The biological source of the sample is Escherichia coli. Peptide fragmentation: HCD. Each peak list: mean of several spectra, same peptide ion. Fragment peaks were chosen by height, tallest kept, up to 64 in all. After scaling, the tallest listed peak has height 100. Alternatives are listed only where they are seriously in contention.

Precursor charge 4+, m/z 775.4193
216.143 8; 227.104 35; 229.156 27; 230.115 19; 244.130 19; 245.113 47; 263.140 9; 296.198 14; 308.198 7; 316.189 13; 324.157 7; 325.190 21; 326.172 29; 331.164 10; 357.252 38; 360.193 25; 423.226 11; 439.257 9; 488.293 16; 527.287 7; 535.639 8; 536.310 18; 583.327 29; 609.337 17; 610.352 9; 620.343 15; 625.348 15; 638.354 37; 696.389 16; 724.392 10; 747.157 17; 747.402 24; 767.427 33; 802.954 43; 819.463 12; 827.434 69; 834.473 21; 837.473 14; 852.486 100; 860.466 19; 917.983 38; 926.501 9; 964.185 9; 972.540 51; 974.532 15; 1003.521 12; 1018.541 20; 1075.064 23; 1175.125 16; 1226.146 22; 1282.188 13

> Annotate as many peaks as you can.
  357.252 y3
  488.293 y4
  625.348 y5
  696.389 y6
  767.427 y7
  802.954 y15++
  535.639 y15+++
  860.466 y16++
  917.983 y17++
  974.532 y18++
  1075.064 y20++
  1175.125 y22++
  1282.188 y24++
  747.157 y28++++
  308.198 b3
  536.310 b5
  837.473 b8
  819.463 b8-H2O
  324.157 internal-PPE
  326.172 internal-PEV
  423.226 internal-PPEV
  439.257 internal-PEVL
  747.402 y28++++ isotope

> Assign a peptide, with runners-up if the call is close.
IPPEVLTSLNSIDDPARLADTIAAHMPLK (almost certain)